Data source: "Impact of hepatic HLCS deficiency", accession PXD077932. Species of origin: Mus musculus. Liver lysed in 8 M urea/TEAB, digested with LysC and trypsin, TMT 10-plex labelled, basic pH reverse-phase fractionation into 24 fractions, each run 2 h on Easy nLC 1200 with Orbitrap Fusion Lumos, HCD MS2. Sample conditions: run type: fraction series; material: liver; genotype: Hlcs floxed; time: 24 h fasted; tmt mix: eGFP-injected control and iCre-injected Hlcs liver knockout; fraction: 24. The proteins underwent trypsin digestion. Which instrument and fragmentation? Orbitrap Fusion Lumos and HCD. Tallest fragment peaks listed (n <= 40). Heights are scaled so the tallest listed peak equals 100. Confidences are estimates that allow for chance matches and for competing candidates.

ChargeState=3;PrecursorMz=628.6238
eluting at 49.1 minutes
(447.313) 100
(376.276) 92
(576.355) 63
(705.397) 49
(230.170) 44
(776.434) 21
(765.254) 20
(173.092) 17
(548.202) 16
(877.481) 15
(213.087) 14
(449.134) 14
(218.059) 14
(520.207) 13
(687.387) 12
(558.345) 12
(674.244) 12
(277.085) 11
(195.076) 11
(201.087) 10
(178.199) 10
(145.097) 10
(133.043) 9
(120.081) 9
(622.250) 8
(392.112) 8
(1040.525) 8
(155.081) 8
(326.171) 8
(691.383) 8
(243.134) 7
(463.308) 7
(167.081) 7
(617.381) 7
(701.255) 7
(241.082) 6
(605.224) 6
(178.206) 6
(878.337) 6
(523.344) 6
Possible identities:
  M(ox)EDGVGC(cam)LETAEEAK(tmt), 0.99
Chemical formula: C73[13C]4H127N18[15N]O31S2 | Precursor error: +0.2 ppm | Intensity explained: 84% | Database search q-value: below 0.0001 | Source protein: Myosin-9 (Myh9, Q8VDD5) | Protein's organism: Mus musculus | Measured neutral mass: 1882.850 Da | Order not shown by the fragments: M1-E2
Identified fragments:
  376.276 y_1
  447.313 y_2
  576.355 y_3
  705.397 y_4
  776.434 y_5
  877.481 y_6
  277.085 b_2
  392.112 b_3
  449.134 b_4
  548.202 b_5
  605.224 b_6
  765.254 b_7
  878.337 b_8
  558.345 y_3-H2O
  687.387 y_4-H2O
  213.087 b_2-CH4SO
  701.255 b_7-CH4SO
  520.207 a_5
  145.097 TA-CO internal
  155.081 TA-H2O internal
  173.092 TA internal
  201.087 AE internal
  218.059 GC(cam) internal
  243.134 LE internal
  133.043 immonium C(cam)
  230.170 cleaved tag